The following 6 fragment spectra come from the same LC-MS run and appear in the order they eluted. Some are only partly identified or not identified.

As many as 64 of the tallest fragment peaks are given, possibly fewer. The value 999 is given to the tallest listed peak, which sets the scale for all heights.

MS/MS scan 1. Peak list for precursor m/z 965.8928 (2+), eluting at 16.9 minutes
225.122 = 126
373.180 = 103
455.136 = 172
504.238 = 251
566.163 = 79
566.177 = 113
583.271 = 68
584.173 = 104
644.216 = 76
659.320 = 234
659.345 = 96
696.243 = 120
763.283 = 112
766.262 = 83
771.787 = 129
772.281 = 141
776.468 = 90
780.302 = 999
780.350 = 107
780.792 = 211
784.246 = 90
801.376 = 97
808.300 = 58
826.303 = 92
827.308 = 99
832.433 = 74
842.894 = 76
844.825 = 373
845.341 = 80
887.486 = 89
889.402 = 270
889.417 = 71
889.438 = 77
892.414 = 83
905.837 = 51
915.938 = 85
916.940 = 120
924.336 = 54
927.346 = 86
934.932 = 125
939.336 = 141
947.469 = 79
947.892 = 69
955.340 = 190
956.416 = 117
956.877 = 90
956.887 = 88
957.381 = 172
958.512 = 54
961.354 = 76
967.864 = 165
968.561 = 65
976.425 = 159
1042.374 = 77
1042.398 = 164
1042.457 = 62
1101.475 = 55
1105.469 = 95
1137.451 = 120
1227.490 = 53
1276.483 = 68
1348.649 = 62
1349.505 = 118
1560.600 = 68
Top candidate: EIEPNY(ph)ESPSSNNQDK
How sure: high, 90%
Alternative assignments: none
Mass error: +4.2 ppm
Matched peaks:
225.122 = 126 b2-H2O
373.180 = 103 none
455.136 = 172 none
504.238 = 251 y4
566.163 = 79 none
566.177 = 113 none
583.271 = 68 b5
584.173 = 104 int(EPNY(ph))
644.216 = 76 none
659.320 = 234 none
659.345 = 96 none
696.243 = 120 none
763.283 = 112 none
766.262 = 83 none
771.787 = 129 y13-NH3++
772.281 = 141 none
776.468 = 90 none
780.302 = 999 y13++
780.350 = 107 none
780.792 = 211 none
784.246 = 90 none
801.376 = 97 none
808.300 = 58 b6-H2O
826.303 = 92 b6
827.308 = 99 none
832.433 = 74 none
842.894 = 76 none
844.825 = 373 y14++
845.341 = 80 none
887.486 = 89 none
889.402 = 270 y8
889.417 = 71 none
889.438 = 77 none
892.414 = 83 none
905.837 = 51 none
915.938 = 85 none
916.940 = 120 none
924.336 = 54 none
927.346 = 86 a7
934.932 = 125 none
939.336 = 141 none
947.469 = 79 none
947.892 = 69 none
955.340 = 190 b7
956.416 = 117 none
956.877 = 90 none
956.887 = 88 precursor-H2O++
957.381 = 172 precursor-NH3++
958.512 = 54 none
961.354 = 76 none
967.864 = 165 none
968.561 = 65 none
976.425 = 159 y9
1042.374 = 77 b8
1042.398 = 164 none
1042.457 = 62 none
1101.475 = 55 none
1105.469 = 95 y10
1137.451 = 120 none
1227.490 = 53 none
1276.483 = 68 none
1348.649 = 62 none
1349.505 = 118 none
1560.600 = 68 none

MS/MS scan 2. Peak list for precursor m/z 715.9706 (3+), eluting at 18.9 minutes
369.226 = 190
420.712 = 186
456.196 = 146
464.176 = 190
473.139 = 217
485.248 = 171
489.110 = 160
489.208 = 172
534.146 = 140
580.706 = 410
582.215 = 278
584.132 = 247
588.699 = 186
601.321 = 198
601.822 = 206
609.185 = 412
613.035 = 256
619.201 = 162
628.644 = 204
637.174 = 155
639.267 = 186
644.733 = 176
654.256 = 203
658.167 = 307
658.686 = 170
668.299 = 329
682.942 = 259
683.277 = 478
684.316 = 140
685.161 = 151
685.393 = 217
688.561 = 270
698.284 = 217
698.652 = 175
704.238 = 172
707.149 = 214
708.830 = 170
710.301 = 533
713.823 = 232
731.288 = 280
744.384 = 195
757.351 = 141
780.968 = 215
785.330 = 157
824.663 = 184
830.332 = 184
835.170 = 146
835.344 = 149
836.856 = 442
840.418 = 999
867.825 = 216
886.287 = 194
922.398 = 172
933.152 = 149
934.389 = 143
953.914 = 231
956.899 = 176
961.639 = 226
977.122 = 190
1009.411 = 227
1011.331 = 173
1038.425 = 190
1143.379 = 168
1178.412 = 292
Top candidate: AGSSGNSC(cam)ITY(ph)QPSVSGEHK
How sure: moderate, 75%
Alternative assignments: AGSSGNSC(cam)IT(ph)YQPSVSGEHK (very low, 10%); other (very low, 15%)
Matched peaks (best match):
369.226 = 190 none
420.712 = 186 y8++
456.196 = 146 none
464.176 = 190 none
473.139 = 217 int(TY(ph)Q)
485.248 = 171 none
489.110 = 160 none
489.208 = 172 none
534.146 = 140 none
580.706 = 410 none
582.215 = 278 none
584.132 = 247 none
588.699 = 186 none
601.321 = 198 none
601.822 = 206 none
609.185 = 412 none
613.035 = 256 none
619.201 = 162 none
628.644 = 204 none
637.174 = 155 none
639.267 = 186 none
644.733 = 176 none
654.256 = 203 none
658.167 = 307 none
658.686 = 170 none
668.299 = 329 none
682.942 = 259 none
683.277 = 478 none
684.316 = 140 none
685.161 = 151 none
685.393 = 217 none
688.561 = 270 none
698.284 = 217 none
698.652 = 175 none
704.238 = 172 b8-NH3
707.149 = 214 none
708.830 = 170 none
710.301 = 533 precursor-NH3+++
713.823 = 232 none
731.288 = 280 none
744.384 = 195 none
757.351 = 141 none
780.968 = 215 none
785.330 = 157 none
824.663 = 184 none
830.332 = 184 none
835.170 = 146 none
835.344 = 149 none
836.856 = 442 y14++
840.418 = 999 y8
867.825 = 216 none
886.287 = 194 none
922.398 = 172 y16++
933.152 = 149 none
934.389 = 143 none
953.914 = 231 none
956.899 = 176 y17-H2O++
961.639 = 226 none
977.122 = 190 none
1009.411 = 227 y18++
1011.331 = 173 none
1038.425 = 190 none
1143.379 = 168 none
1178.412 = 292 b11

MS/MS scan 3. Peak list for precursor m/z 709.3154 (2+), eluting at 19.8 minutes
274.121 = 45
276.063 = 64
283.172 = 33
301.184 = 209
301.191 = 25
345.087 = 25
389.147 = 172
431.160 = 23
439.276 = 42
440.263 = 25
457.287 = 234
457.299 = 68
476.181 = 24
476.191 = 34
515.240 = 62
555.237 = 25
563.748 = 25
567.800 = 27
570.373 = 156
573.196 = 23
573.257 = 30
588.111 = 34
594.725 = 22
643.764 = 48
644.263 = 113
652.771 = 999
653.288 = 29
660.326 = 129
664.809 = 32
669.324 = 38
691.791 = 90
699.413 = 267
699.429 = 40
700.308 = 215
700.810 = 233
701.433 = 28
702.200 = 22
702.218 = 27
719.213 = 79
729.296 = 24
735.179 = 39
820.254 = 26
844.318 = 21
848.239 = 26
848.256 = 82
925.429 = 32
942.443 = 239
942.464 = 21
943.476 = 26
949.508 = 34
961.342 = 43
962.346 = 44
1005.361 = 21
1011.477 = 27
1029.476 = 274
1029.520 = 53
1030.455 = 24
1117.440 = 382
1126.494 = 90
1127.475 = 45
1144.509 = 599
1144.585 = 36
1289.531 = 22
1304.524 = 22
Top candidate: LC(cam)DSY(ph)EIRPGK
How sure: very high, 99%
Alternative assignments: none
Mass error: +3.8 ppm
Matched peaks:
274.121 = 45 b2
276.063 = 64 int(C(cam)D)
283.172 = 33 none
301.184 = 209 y3
301.191 = 25 none
345.087 = 25 none
389.147 = 172 b3
431.160 = 23 none
439.276 = 42 y4-H2O
440.263 = 25 y4-NH3
457.287 = 234 y4
457.299 = 68 none
476.181 = 24 b4
476.191 = 34 none
515.240 = 62 y8++
555.237 = 25 none
563.748 = 25 y9-H2O++
567.800 = 27 none
570.373 = 156 y5
573.196 = 23 int(SY(ph)EI)
573.257 = 30 none
588.111 = 34 none
594.725 = 22 none
643.764 = 48 y10-H2O++
644.263 = 113 y10-NH3++
652.771 = 999 y10++
653.288 = 29 none
660.326 = 129 precursor-H3PO4++
664.809 = 32 none
669.324 = 38 none
691.791 = 90 none
699.413 = 267 y6
699.429 = 40 none
700.308 = 215 precursor-H2O++
700.810 = 233 precursor-NH3++
701.433 = 28 none
702.200 = 22 none
702.218 = 27 none
719.213 = 79 b5
729.296 = 24 none
735.179 = 39 none
820.254 = 26 a6
844.318 = 21 none
848.239 = 26 none
848.256 = 82 b6
925.429 = 32 y7-NH3
942.443 = 239 y7
942.464 = 21 none
943.476 = 26 none
949.508 = 34 none
961.342 = 43 b7
962.346 = 44 b7 isotope
1005.361 = 21 none
1011.477 = 27 y8-H2O
1029.476 = 274 y8
1029.520 = 53 none
1030.455 = 24 none
1117.440 = 382 b8
1126.494 = 90 y9-H2O
1127.475 = 45 y9-NH3
1144.509 = 599 y9
1144.585 = 36 none
1289.531 = 22 none
1304.524 = 22 y10

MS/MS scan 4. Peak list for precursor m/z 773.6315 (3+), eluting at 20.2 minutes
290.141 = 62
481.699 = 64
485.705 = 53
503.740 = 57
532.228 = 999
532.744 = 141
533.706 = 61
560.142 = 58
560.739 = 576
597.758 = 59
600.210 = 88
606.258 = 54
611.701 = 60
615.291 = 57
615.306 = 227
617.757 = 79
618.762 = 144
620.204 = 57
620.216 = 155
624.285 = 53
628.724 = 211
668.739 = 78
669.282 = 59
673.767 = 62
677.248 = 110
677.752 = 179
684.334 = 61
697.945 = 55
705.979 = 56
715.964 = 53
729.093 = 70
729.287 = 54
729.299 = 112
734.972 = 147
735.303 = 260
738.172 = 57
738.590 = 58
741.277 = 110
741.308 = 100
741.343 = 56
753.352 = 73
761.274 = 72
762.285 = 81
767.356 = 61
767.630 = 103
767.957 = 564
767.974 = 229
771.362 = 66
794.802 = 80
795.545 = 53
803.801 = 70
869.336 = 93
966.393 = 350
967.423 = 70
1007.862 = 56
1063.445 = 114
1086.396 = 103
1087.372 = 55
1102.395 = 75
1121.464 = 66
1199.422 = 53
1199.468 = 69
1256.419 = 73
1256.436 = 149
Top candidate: T(ph)EARSSDEENGPPSS(ph)PDLDR
How sure: very low, 30%
Alternative assignments: TEARSS(ph)DEENGPPSS(ph)PDLDR (very low, 30%); TEARS(ph)SDEENGPPSS(ph)PDLDR (very low, 25%); other (very low, 15%)
Matched peaks (best match):
290.141 = 62 y2
481.699 = 64 none
485.705 = 53 none
503.740 = 57 none
532.228 = 999 y9++
532.744 = 141 none
533.706 = 61 none
560.142 = 58 none
560.739 = 576 y10++
597.758 = 59 none
600.210 = 88 b10++
606.258 = 54 none
611.701 = 60 none
615.291 = 57 none
615.306 = 227 y5
617.757 = 79 y11++
618.762 = 144 none
620.204 = 57 none
620.216 = 155 b11-NH3++
624.285 = 53 none
628.724 = 211 b11++
668.739 = 78 b12-NH3++
669.282 = 59 none
673.767 = 62 y12-NH3++
677.248 = 110 b12++
677.752 = 179 b12++ isotope
684.334 = 61 y6-H3PO4
697.945 = 55 none
705.979 = 56 none
715.964 = 53 none
729.093 = 70 none
729.287 = 54 none
729.299 = 112 none
734.972 = 147 none
735.303 = 260 none
738.172 = 57 none
738.590 = 58 none
741.277 = 110 none
741.308 = 100 none
741.343 = 56 none
753.352 = 73 none
761.274 = 72 none
762.285 = 81 none
767.356 = 61 none
767.630 = 103 precursor-H2O+++
767.957 = 564 precursor-NH3+++
767.974 = 229 none
771.362 = 66 y7-H3PO4
794.802 = 80 none
795.545 = 53 none
803.801 = 70 b15-H3PO4++
869.336 = 93 y7
966.393 = 350 y8
967.423 = 70 none
1007.862 = 56 none
1063.445 = 114 y9
1086.396 = 103 none
1087.372 = 55 none
1102.395 = 75 none
1121.464 = 66 none
1199.422 = 53 b10
1199.468 = 69 none
1256.419 = 73 none
1256.436 = 149 b11

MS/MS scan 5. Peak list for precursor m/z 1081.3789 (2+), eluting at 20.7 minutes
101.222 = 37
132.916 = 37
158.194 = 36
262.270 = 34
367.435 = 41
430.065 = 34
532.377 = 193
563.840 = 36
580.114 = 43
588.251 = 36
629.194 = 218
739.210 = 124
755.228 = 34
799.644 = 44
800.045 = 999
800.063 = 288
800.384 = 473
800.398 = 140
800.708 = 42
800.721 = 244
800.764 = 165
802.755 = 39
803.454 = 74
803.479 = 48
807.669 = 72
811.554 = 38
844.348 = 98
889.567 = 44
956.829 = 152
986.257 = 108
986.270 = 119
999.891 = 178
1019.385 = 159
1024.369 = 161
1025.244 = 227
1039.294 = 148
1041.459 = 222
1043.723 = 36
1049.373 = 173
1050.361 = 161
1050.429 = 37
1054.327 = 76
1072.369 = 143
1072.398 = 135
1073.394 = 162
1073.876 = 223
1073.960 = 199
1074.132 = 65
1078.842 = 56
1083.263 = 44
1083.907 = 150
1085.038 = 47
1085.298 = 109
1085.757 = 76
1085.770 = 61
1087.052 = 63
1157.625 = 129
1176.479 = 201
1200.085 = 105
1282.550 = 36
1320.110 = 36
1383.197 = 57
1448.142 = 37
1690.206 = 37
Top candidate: GGHM(ox)DDGGY(ph)SMNFNM(ox)SSSR
How sure: low, 55%
Alternative assignments: other (low, 45%)
Matched peaks:
101.222 = 37 none
132.916 = 37 none
158.194 = 36 none
262.270 = 34 none
367.435 = 41 none
430.065 = 34 none
532.377 = 193 none
563.840 = 36 none
580.114 = 43 none
588.251 = 36 none
629.194 = 218 b6
739.210 = 124 none
755.228 = 34 none
799.644 = 44 none
800.045 = 999 none
800.063 = 288 none
800.384 = 473 none
800.398 = 140 none
800.708 = 42 none
800.721 = 244 none
800.764 = 165 none
802.755 = 39 none
803.454 = 74 none
803.479 = 48 none
807.669 = 72 none
811.554 = 38 none
844.348 = 98 y7
889.567 = 44 none
956.829 = 152 none
986.257 = 108 none
986.270 = 119 b9
999.891 = 178 none
1019.385 = 159 none
1024.369 = 161 y17++
1025.244 = 227 none
1039.294 = 148 none
1041.459 = 222 none
1043.723 = 36 none
1049.373 = 173 precursor-CH4SO++
1050.361 = 161 none
1050.429 = 37 none
1054.327 = 76 none
1072.369 = 143 precursor-H2O++
1072.398 = 135 y9-NH3
1073.394 = 162 y9-NH3 isotope
1073.876 = 223 none
1073.960 = 199 none
1074.132 = 65 none
1078.842 = 56 none
1083.263 = 44 none
1083.907 = 150 none
1085.038 = 47 none
1085.298 = 109 none
1085.757 = 76 none
1085.770 = 61 none
1087.052 = 63 none
1157.625 = 129 none
1176.479 = 201 y10
1200.085 = 105 none
1282.550 = 36 none
1320.110 = 36 none
1383.197 = 57 none
1448.142 = 37 none
1690.206 = 37 none

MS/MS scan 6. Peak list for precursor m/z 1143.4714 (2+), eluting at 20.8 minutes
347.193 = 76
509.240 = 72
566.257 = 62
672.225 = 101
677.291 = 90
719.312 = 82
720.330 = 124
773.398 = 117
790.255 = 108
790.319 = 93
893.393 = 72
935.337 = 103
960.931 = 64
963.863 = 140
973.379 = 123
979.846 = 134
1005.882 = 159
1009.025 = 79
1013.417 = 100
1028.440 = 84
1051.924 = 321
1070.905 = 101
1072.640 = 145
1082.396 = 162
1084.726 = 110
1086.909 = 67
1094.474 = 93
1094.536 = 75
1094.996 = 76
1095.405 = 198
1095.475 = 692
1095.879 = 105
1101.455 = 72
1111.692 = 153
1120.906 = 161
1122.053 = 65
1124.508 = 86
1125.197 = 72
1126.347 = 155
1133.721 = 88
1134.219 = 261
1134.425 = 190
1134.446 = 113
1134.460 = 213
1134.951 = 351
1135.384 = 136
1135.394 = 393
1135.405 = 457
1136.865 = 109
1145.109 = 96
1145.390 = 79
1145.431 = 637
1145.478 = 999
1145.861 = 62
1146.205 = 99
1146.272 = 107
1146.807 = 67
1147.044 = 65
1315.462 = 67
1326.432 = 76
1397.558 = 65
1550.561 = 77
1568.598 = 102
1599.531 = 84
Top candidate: SPMSTNSSVHT(ph)GSDVEQDAEK
How sure: moderate, 70%
Alternative assignments: SPMSTNSSVHTGS(ph)DVEQDAEK (very low, 15%); other (very low, 15%)
Matched peaks (best match):
347.193 = 76 y3
509.240 = 72 none
566.257 = 62 none
672.225 = 101 none
677.291 = 90 none
719.312 = 82 y6
720.330 = 124 none
773.398 = 117 none
790.255 = 108 none
790.319 = 93 none
893.393 = 72 y17-H3PO4++
935.337 = 103 none
960.931 = 64 none
963.863 = 140 none
973.379 = 123 none
979.846 = 134 none
1005.882 = 159 b19++
1009.025 = 79 none
1013.417 = 100 none
1028.440 = 84 b10
1051.924 = 321 none
1070.905 = 101 none
1072.640 = 145 none
1082.396 = 162 none
1084.726 = 110 none
1086.909 = 67 none
1094.474 = 93 precursor-H3PO4++
1094.536 = 75 none
1094.996 = 76 none
1095.405 = 198 none
1095.475 = 692 none
1095.879 = 105 none
1101.455 = 72 none
1111.692 = 153 none
1120.906 = 161 none
1122.053 = 65 none
1124.508 = 86 none
1125.197 = 72 none
1126.347 = 155 none
1133.721 = 88 none
1134.219 = 261 none
1134.425 = 190 none
1134.446 = 113 none
1134.460 = 213 precursor-H2O++
1134.951 = 351 precursor-NH3++
1135.384 = 136 none
1135.394 = 393 none
1135.405 = 457 none
1136.865 = 109 none
1145.109 = 96 none
1145.390 = 79 none
1145.431 = 637 none
1145.478 = 999 none
1145.861 = 62 none
1146.205 = 99 none
1146.272 = 107 none
1146.807 = 67 none
1147.044 = 65 none
1315.462 = 67 none
1326.432 = 76 none
1397.558 = 65 none
1550.561 = 77 b15-NH3
1568.598 = 102 none
1599.531 = 84 none

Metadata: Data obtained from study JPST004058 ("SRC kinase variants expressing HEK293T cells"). The sample analysed here came from Homo sapiens. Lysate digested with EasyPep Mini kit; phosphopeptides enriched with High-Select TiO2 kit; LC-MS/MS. Protease used: trypsin.